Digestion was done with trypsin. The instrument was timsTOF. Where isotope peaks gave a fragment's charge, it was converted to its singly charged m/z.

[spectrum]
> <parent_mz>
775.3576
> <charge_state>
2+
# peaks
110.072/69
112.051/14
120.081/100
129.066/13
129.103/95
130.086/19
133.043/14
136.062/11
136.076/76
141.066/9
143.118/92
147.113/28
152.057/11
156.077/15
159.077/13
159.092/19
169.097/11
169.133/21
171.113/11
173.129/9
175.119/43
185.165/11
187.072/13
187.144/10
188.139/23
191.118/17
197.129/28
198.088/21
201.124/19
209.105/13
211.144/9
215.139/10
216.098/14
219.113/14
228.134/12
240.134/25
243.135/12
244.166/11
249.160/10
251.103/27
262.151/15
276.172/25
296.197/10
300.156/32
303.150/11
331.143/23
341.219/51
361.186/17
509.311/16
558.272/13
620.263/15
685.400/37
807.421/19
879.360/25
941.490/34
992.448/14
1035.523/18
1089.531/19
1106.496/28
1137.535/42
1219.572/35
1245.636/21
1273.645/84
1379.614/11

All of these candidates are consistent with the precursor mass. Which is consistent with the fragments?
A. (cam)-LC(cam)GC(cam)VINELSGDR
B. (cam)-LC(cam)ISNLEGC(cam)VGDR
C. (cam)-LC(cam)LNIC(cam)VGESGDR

C, namely (cam)-LC(cam)LNIC(cam)VGESGDR. Matched b and y ions by option: 5 for A, 6 for B and 10 for C.

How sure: 85%
Interpreted peaks:
- Imm-C(cam), 133.043
- a1, 143.118
- b1, 171.113
- y1, 175.119
- a2, 303.150
- b2, 331.143
- b4, 558.272
- y6, 620.263
- y8, 879.360
- y9, 992.448
- y10, 1106.496
- y11, 1219.572
- y12, 1379.614